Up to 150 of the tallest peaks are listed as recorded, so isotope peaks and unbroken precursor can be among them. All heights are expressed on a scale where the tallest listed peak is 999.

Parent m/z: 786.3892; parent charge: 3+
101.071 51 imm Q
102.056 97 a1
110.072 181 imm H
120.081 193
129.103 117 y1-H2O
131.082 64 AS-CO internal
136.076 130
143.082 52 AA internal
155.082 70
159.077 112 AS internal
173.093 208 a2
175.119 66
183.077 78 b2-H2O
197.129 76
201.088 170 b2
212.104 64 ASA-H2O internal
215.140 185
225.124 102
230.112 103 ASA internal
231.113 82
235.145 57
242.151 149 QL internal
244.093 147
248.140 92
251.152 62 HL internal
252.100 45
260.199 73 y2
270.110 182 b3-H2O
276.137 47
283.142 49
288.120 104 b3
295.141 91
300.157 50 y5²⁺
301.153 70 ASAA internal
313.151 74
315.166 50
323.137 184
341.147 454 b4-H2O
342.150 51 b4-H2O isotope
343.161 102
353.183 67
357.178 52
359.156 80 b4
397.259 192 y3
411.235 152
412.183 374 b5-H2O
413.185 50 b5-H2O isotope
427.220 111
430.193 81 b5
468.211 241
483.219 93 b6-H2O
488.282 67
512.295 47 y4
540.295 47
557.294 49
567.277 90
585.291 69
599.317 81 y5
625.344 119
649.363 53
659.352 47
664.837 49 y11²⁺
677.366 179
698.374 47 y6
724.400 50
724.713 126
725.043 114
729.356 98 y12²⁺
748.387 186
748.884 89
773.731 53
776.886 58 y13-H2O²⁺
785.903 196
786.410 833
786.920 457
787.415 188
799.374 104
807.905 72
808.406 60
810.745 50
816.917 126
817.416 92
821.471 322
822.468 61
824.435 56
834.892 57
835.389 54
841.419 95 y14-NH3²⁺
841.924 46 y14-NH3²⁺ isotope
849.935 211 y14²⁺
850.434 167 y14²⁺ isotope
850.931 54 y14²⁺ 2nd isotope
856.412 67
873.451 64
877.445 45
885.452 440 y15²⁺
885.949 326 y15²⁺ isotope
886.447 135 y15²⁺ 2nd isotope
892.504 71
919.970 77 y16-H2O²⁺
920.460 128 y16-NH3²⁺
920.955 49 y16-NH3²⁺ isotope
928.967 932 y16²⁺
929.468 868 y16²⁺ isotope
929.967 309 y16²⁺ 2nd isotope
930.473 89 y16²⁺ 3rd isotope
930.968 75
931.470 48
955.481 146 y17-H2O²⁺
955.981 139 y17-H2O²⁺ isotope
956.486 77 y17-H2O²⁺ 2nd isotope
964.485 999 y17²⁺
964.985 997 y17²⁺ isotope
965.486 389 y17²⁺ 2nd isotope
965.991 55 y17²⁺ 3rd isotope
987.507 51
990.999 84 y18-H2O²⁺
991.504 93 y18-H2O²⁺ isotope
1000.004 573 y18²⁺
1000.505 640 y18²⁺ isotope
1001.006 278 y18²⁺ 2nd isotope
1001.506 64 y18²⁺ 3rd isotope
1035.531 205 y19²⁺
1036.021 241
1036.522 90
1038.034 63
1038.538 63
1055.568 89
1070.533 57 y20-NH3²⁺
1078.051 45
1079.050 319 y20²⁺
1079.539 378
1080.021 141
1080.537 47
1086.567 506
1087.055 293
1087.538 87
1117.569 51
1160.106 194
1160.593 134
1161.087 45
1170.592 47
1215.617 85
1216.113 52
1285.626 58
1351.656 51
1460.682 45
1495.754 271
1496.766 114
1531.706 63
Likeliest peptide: EASAAASAQLEDMVREVSDHLK, 99%
Mass error: +5.5 ppm
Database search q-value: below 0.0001
From protein: Ferrous iron transport protein B (feoB, Q728N2)
Neutral mass: 2356.146 Da
Apparently also in the isolation window: ELGADVIQFPTIDIHPLDDYAPVHEAIR/4 at m/z 786.91, with y1 175.12, y4 488.28, b6 585.29, y5 625.34, y7 821.47, y8 892.50, y9 1055.57, y10 1170.59, y11 1285.63, y13 1495.75

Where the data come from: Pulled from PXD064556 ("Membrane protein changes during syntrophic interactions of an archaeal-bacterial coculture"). Species listed for the study: Nitratidesulfovibrio vulgaris str. Hildenborough and Methanococcus maripaludis S2. Recorded for this sample: material: whole cells; medium: CCMA medium, anaerobic, 37 °C; time: stationary phase. Enzyme: trypsin. The mass spectrometer used was Orbitrap Exploris 480, with HCD as the fragmentation method.